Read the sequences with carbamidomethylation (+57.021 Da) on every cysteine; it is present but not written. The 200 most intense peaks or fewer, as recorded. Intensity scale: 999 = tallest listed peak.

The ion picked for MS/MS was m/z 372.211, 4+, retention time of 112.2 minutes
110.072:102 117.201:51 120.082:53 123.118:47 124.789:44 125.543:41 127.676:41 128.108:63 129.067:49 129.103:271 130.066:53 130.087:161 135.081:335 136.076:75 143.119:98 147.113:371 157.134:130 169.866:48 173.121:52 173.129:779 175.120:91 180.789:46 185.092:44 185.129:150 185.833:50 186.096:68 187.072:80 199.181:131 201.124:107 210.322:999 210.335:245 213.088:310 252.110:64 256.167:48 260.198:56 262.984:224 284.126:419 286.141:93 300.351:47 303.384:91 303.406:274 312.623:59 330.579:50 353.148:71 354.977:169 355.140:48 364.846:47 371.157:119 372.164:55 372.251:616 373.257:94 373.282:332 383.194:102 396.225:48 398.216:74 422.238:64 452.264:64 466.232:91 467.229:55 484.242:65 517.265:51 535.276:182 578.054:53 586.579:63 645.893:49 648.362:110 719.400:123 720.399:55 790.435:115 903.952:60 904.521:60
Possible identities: {"SIPDAVLAALHNHK": "confident, 99%"}
Modified residues: none
Chemical formula: C66H108N20O19
Monoisotopic mass: 1484.8100 Da
Matched intensity: 35%
Cleavages seen: 9 of 13
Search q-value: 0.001
Protein: GM14349p (anon-WO0153538.36, Q9VAC1)
Observed mass: 1484.815 Da
Ion assignments: 110.072 is imm(H); 129.103 is y1-18; 130.087 is y1-17; 147.113 is y1; 173.129 is a2; 201.124 is b2; 256.167 is int. LAA; 284.126 is int. PDA; 286.141 is int. DAV; 383.194 is int. PDAV; 398.216 is y3; 452.264 is y8^2+; 466.232 is b5-18; 484.242 is b5; 517.265 is y4-18; 535.276 is y4; 648.362 is y5; 719.400 is y6; 720.399 is y6 isotope; 790.435 is y7

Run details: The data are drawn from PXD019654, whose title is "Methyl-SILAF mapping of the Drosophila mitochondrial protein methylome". Sample origin: Drosophila melanogaster. The protease here was trypsin. Which fragmentation method? HCD.